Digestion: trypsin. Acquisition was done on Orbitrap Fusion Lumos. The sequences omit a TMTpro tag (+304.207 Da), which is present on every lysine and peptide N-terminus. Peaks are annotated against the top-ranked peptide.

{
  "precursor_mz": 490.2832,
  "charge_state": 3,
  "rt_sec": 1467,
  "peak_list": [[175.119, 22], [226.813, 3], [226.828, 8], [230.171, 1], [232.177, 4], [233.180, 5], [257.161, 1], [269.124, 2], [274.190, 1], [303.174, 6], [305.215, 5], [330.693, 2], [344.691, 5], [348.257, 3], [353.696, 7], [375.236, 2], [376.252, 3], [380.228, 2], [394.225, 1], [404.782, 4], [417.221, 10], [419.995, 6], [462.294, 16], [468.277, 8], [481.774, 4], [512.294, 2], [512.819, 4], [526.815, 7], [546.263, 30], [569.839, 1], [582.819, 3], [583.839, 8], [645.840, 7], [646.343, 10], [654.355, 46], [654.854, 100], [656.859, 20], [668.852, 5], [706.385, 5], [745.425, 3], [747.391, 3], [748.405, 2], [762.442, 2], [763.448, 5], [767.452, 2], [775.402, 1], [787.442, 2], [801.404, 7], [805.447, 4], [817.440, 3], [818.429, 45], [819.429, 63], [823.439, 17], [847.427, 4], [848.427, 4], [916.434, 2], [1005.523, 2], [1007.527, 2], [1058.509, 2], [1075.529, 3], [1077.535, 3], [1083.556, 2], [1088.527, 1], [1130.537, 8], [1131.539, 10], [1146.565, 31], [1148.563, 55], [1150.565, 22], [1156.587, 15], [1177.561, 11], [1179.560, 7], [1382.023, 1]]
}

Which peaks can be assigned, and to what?
y1	175.119
y2	303.174
intact tag	305.215
a1	348.257
b1	376.252
b2(2+)	404.782
y3	417.221
b3(2+)	462.294
b4(2+)	526.815
y4	546.263
b5(2+)	583.839

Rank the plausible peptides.
AKDENQR
Probability: 99%
Alternative assignments: none

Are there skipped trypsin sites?
Missed cleavage count: 1; located after K2.

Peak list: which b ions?
b1, b2, b3, b4 and b5.

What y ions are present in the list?
y1, y2, y3 and y4.

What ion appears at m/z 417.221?
Assignment for m/z 417.221: y3, i.e. the last 3 residues (NQR), charge 1+.